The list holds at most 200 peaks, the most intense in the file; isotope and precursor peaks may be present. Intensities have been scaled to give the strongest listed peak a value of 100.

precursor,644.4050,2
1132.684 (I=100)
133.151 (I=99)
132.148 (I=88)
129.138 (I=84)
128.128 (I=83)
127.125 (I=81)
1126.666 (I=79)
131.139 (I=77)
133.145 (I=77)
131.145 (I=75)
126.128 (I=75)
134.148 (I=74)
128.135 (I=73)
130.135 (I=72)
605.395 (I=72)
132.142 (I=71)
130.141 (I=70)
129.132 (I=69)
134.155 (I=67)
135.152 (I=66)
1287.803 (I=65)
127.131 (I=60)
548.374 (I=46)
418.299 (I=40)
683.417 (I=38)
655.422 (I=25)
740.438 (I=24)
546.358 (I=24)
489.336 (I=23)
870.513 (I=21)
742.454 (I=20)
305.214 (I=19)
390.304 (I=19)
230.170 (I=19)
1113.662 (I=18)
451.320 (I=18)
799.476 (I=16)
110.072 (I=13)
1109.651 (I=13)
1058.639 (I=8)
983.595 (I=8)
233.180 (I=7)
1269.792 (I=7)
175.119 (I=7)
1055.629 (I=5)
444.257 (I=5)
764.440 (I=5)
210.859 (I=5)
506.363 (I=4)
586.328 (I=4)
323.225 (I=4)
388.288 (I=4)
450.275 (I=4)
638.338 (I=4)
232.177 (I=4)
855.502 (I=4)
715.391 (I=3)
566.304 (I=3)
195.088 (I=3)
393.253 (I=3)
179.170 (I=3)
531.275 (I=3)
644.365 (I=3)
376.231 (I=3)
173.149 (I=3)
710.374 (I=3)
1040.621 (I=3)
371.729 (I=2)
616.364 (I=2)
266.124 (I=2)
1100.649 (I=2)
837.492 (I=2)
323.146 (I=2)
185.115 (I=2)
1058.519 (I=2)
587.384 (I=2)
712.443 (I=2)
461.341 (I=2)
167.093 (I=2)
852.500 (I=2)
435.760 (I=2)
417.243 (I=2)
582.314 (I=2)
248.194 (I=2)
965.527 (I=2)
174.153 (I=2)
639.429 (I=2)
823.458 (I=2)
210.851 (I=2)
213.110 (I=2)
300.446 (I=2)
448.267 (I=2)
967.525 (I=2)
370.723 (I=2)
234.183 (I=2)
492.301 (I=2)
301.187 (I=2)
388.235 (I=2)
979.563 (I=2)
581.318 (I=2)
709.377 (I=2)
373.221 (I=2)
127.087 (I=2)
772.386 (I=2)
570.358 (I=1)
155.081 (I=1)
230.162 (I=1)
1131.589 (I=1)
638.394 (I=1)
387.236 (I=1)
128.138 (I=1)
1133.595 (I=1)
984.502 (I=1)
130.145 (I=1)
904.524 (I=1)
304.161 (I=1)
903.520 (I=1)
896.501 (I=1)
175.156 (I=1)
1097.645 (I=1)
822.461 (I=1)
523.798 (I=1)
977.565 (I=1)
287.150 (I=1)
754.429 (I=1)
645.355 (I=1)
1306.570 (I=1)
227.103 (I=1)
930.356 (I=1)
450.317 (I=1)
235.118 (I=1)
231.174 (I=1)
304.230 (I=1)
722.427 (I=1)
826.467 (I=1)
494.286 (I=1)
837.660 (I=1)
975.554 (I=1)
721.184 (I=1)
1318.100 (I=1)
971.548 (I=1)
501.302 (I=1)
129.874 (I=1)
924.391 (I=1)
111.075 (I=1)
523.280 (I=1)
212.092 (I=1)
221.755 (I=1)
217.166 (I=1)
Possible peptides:
- (tmtpro)-LAGHGPK(tmtpro) (near certain, 99%)
Formula: C46[13C]14H100N12[15N]4O14
Error: -0.1 ppm
Explained intensity: 81%
Protein: Glycogen debranching enzyme (AGL, P35573)
Location: 409-415
Order not shown by the fragments: none
Fragment matches: 110.07 = imm H, 111.08 = imm H M+1, 126.13 = tag reporter, 127.09 = int GP-CO, 127.13 = tag reporter, 127.13 = tag reporter, 128.13 = tag reporter, 128.14 = tag reporter, 128.14 = tag reporter, 129.13 = tag reporter, 129.14 = tag reporter, 130.14 = tag reporter, 130.14 = tag reporter, 130.15 = tag reporter, 131.14 = tag reporter, 131.15 = tag reporter, 132.14 = tag reporter, 132.15 = tag reporter, 133.15 = tag reporter, 133.15 = tag reporter, 134.15 = tag reporter, 134.16 = tag reporter, 135.15 = tag reporter, 155.08 = int GP, 167.09 = int GH-CO, 195.09 = int GH, 266.12 = int AGH, 305.21 = intact tag, 323.15 = int AGHG, 370.72 = b5++, 371.73 = y4++, 390.30 = a1, 418.30 = b1, 435.76 = y6++, 451.32 = y1, 461.34 = a2, 489.34 = b2, 546.36 = b3, 548.37 = y2, 587.38 = y3-H2O, 605.40 = y3, 655.42 = a4, 683.42 = b4, 712.44 = a5, 722.43 = b5-H2O, 740.44 = b5, 742.45 = y4, 799.48 = y5, 837.49 = b6, 870.51 = y6, 1287.80 = parent

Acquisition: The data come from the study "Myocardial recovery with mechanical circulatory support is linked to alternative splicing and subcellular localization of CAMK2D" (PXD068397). Source organism: Homo sapiens. Cleavage enzyme: trypsin. Instrument = Q Exactive HF-X. Where isotope peaks gave a fragment's charge, it was converted to its singly charged m/z.